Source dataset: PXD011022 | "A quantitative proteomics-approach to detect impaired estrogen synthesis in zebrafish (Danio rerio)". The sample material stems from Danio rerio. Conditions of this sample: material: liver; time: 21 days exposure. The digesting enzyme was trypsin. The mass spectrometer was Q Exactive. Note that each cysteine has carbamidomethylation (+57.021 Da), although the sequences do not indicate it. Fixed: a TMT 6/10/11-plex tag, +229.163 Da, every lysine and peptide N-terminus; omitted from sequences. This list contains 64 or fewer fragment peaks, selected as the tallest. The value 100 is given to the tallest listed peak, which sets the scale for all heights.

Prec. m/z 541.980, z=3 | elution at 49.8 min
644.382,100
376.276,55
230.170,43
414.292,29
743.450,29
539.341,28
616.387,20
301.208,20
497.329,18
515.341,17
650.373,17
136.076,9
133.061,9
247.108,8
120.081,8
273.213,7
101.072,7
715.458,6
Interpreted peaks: 376.276 [y1], 539.341 [y2], 301.208 [b1], 414.292 [b2], 515.341 [b3], 644.382 [b4], 743.450 [b5], 650.373 [y3-NH3], 497.329 [b3-H2O], 273.213 [a1], 616.387 [a4], 715.458 [a5], 101.072 [Imm-Q], 136.076 [Imm-Y], 230.170 [whole tag]
Proposed sequence: AITEVVDQYK
Conf.: almost certain
Backbone bonds with an ion: 7 of 9; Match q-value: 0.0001; Protein: 10-formyltetrahydrofolate dehydrogenase (aldh1l1, E3NZ06); Location: 65-74; Taxon: Danio rerio; Observed mass: 1622.918 Da